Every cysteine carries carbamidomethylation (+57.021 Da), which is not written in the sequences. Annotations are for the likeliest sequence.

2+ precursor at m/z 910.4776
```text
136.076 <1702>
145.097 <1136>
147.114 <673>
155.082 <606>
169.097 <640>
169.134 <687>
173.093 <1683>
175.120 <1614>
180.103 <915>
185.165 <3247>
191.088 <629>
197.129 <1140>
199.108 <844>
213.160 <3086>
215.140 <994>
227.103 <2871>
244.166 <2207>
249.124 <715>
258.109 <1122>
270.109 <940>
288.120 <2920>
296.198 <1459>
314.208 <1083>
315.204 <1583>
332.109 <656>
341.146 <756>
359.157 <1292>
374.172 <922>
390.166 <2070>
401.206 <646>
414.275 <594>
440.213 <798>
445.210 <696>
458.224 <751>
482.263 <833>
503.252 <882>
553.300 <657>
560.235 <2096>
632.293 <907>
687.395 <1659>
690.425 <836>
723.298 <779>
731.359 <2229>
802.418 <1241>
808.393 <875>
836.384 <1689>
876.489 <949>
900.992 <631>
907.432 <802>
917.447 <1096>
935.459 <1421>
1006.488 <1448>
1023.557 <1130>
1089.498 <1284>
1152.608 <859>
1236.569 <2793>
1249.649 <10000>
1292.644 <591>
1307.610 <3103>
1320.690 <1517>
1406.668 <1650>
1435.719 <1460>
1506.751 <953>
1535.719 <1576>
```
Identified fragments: y1+ +K 147.114, y2+ +P 244.166, y3+ +A 315.204, y4+ +V 414.275, y6+ +YL 690.425, y8+ +AD 876.489, y9+ +F 1023.557, y10+ +E 1152.608, y11+ +P 1249.649, y12+ +A 1320.690, y13+ +D 1435.719, y14+ +A 1506.751, b2+ +VL 213.160, b3+ +T 314.208, b3-H2O+ 296.198, b5-H2O+ 482.263, b6-H2O+ 553.300, a2+ 185.165, ADA internal 258.109, TAD-H2O internal 270.109, TAD internal 288.120, TADA internal 359.157, PEF internal 374.172, LTAD internal 401.206, APEF internal 445.210, PEFAD internal 560.235, PEFADY internal 723.298, Imm-Y 136.076
Candidate: VLTADAPEFADYLVAPK
Confidence: very strong, 99%
Modified residues: none; Calculated mass: 1818.9404 Da; Precursor mass error: +0.2 ppm; Intensity explained: 50%; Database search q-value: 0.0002; Protein match: Acryloyl-CoA reductase electron transfer subunit beta (acrA, A0ABY3ZAH2); Location: 56-72; Observed mass: 1818.941 Da

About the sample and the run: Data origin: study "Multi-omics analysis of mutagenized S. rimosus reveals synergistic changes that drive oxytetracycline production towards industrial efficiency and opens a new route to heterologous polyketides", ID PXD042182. The sample comes from Streptomyces rimosus subsp. rimosus. Sample conditions: material: cells. The protease used was trypsin. Run on Q Exactive HF. Fragment m/z values are singly charged equivalents where a charge could be assigned, and as recorded otherwise.